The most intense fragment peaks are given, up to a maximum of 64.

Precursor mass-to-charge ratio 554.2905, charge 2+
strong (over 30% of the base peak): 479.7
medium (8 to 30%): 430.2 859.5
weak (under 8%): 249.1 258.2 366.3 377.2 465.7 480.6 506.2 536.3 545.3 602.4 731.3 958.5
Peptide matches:
1. [TMT6plex]-AMGIEQVM [secure]
PTMs: a TMT 6/10/11-plex tag on the N-terminus
Elemental formula: C44[13C]4H83N10[15N]O14S2
Monoisotopic mass: 1106.5667 Da
Precursor error: -0.2 ppm
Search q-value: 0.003
Order not fixed by the main ion series: A1-I4
Matched peaks:
249.1 y2
377.2 y3
506.2 y4
602.4 b4
731.3 b5
859.5 b6
958.5 b7
545.3 precursor-H2O²⁺

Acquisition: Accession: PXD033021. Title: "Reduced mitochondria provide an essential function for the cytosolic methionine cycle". The sample is from Paratrimastix pyriformis. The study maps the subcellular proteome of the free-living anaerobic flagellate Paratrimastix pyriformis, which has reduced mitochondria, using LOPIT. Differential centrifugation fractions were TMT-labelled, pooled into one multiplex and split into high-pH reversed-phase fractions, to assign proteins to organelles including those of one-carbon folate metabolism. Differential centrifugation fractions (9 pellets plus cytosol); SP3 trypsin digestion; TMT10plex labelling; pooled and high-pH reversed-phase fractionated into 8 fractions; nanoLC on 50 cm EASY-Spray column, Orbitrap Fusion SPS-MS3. Peptides were generated by digestion with trypsin. For these measurements the instrument was Orbitrap Fusion and fragmentation was done by CID. MS2 resolution: low (0.5 m/z tolerance).